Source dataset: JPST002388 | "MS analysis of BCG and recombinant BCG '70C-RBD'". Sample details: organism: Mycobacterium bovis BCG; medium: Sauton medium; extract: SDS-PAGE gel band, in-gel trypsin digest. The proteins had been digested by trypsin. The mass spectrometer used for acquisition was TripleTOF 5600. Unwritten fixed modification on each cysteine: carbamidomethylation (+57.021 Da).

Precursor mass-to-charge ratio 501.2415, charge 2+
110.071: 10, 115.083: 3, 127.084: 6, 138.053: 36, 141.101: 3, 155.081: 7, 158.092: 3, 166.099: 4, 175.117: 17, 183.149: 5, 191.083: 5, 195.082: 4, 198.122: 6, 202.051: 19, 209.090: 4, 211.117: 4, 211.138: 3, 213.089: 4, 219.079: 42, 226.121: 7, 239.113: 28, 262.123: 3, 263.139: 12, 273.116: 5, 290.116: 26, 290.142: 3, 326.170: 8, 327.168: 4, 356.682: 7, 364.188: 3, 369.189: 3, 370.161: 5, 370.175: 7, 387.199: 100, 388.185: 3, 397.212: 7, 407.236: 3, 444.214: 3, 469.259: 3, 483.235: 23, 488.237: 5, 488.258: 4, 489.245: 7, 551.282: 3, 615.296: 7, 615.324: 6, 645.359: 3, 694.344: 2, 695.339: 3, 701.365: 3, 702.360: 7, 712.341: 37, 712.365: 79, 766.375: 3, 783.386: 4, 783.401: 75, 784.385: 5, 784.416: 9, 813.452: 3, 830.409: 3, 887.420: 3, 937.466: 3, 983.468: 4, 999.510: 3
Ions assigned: b2-CH4SO (155.081), y1-NH3 (158.092), y1 (175.117), a2 (191.083), int. DP (213.089), b2 (219.079), b3-CH4SO (226.121), a3 (262.123), y2-NH3 (273.116), b3 (290.116), y2 (290.142), int. PLD (326.170), y6^2+ (356.682), y3-H2O (369.189), y3-NH3 (370.175), y3 (387.199), int. APLD (397.212), b6-CH4SO (551.282), b6 (615.296), b7-H2O (694.344), y6-NH3 (695.339), b7 (712.341), y6 (712.365), y7-NH3 (766.375), y7 (783.401), y7 iso1 (784.416)
Candidate: AM[Oxidation]APLDPDR [near certain]
Modified residues: oxidation on M2 | Calculated monoisotopic mass: 1000.4648 Da | Explained intensity: 65% | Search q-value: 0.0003